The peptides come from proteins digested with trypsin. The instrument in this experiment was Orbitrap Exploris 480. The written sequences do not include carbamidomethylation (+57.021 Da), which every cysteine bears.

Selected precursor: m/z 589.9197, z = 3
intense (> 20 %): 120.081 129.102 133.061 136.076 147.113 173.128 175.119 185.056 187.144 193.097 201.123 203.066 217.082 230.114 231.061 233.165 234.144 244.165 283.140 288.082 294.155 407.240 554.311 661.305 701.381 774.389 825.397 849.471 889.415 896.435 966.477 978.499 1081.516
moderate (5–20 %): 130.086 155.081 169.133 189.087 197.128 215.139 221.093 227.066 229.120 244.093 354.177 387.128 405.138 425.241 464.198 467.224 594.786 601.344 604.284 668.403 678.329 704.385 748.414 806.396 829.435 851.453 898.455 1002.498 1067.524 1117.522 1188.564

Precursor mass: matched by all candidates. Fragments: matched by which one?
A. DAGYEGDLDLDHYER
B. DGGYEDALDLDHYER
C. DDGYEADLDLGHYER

C, DDGYEADLDLGHYER.

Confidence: secure, 99%
Fragment annotation: y(1) 175.119, y(3) 467.224, y(4) 604.284, y(5) 661.305, y(6) 774.389, y(7) 889.415, y(8) 1002.498, y(9) 1117.522, y(10) 1188.564, y(10)^2 594.786, b(2) 231.061, b(3) 288.082, a(2) 203.066, Y immonium 136.076